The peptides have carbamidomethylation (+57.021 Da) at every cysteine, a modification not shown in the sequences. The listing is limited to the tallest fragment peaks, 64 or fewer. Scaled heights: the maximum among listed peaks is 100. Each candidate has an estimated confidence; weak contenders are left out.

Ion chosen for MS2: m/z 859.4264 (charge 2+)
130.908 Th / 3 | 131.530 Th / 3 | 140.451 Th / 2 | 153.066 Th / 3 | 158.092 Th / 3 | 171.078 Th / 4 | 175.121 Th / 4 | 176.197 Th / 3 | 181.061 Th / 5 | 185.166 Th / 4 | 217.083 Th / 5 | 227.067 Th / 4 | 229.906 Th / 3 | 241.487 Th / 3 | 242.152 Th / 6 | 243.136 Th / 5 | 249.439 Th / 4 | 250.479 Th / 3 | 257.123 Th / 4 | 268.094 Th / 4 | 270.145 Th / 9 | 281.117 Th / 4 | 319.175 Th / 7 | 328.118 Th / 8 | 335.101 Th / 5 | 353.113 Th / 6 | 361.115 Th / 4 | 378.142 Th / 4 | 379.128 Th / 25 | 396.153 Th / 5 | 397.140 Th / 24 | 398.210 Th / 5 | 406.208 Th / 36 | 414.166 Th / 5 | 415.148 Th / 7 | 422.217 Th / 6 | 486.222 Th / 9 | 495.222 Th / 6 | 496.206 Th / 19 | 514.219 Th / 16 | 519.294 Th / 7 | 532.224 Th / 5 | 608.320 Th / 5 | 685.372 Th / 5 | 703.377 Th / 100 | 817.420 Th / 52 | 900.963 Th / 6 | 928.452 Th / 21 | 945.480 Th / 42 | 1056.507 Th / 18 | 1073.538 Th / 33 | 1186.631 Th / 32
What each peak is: y1-NH3 158.092 | y1 175.121 | a2 217.083 | b2-H2O 227.067 | internal LQ 242.152 | y3 319.175 | b3-H2O 328.118 | y4 406.208 | b4-H2O 415.148 | b5-H2O 514.219 | y5 519.294 | b5 532.224 | y7-H2O 685.372 | y7 703.377 | y8 817.420 | y9-NH3 928.452 | y9 945.480 | y10-NH3 1056.507 | y10 1073.538 | y11 1186.631
Ranked matches:
* EN(+0.98)TSVLQQNPSLSGSR (high, 99%)
Mass error: +6.0 ppm; Source protein: Transcription initiation factor TFIID subunit 8 (TAF8, Q7Z7C8); Taxon: Homo sapiens; Precursor neutral mass: 1716.838 Da; Order not fixed by the main ion series: E1-V5, P10-S11, G14-S15

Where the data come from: The sample originates from Homo sapiens. Proteolysis was carried out with trypsin. Fragmentation was done with HCD.